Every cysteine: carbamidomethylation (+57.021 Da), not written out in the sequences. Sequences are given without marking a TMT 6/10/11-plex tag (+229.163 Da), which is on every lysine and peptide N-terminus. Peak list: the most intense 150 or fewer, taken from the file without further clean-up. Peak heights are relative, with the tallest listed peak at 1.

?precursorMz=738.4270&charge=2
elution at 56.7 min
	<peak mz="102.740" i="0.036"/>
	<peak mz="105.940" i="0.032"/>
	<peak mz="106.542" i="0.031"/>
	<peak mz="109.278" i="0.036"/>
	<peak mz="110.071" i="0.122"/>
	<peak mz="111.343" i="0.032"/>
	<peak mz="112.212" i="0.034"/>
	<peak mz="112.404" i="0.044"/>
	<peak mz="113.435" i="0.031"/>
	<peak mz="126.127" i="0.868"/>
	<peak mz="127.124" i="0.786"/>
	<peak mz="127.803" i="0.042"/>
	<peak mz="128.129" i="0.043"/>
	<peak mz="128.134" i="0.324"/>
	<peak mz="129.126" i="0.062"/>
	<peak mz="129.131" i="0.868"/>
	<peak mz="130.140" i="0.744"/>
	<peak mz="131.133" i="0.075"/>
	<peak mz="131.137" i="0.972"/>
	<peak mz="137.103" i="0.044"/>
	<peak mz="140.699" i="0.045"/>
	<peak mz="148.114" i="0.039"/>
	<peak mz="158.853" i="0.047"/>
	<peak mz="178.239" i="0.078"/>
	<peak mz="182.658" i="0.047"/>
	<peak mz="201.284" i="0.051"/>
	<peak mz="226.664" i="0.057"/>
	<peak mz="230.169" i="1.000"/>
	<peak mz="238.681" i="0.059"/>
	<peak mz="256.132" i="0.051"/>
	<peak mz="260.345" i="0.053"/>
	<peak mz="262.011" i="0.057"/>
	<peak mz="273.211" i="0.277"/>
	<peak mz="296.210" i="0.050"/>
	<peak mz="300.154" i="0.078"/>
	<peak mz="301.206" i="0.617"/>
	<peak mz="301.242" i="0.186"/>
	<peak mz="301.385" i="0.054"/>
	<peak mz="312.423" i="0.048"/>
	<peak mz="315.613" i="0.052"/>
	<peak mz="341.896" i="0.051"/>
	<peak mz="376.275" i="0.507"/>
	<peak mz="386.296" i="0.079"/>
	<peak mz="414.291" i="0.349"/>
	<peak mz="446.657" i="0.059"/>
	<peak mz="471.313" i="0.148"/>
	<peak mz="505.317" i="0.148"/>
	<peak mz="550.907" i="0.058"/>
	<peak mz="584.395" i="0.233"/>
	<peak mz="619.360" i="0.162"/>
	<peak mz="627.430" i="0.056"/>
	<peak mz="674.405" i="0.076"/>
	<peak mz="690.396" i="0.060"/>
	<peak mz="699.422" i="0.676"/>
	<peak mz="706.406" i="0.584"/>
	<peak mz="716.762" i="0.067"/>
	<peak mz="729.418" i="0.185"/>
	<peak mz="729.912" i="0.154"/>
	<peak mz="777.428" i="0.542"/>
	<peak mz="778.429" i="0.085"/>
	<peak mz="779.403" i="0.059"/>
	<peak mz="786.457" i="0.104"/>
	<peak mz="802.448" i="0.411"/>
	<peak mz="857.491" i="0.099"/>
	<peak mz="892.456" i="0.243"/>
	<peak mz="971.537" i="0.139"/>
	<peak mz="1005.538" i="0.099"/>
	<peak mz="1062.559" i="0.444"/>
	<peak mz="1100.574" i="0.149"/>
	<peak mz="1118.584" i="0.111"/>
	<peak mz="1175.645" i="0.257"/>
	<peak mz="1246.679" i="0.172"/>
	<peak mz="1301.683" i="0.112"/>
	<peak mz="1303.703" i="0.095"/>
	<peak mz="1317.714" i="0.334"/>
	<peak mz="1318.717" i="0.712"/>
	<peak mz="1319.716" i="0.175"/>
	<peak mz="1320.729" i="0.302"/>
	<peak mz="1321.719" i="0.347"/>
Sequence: ALGLDSANEK, 0.99
PTMs: only the fixed ones
Formula: C58[13C]8H112N14[15N]2O21
Share of listed intensity explained: 67%
Backbone bonds with an ion: 9 of 9
Stretches of unproven order: none
Peaks accounted for:
126.13 reporter
127.12 reporter
128.13 reporter
128.13 reporter
129.13 reporter
129.13 reporter
130.14 reporter
131.13 reporter
131.14 reporter
230.17 whole tag
273.21 a1
301.21 b1
376.28 y1
386.30 a2
414.29 b2
471.31 b3
505.32 y2
584.40 b4
619.36 y3
690.40 y4
699.42 b5
729.42 precursor-H2O(2+)
777.43 y5
778.43 y5 isotope
786.46 b6
857.49 b7
892.46 y6
971.54 b8
1005.54 y7
1062.56 y8
1100.57 b9
1175.65 y9

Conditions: Organism(s): Felis catus. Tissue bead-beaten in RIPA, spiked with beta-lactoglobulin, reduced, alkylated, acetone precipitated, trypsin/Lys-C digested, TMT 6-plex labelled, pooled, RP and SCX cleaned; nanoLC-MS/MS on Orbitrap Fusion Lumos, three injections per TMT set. Sample details: material: kidney cortex. The digesting enzyme was trypsin. Run on Orbitrap Fusion Lumos.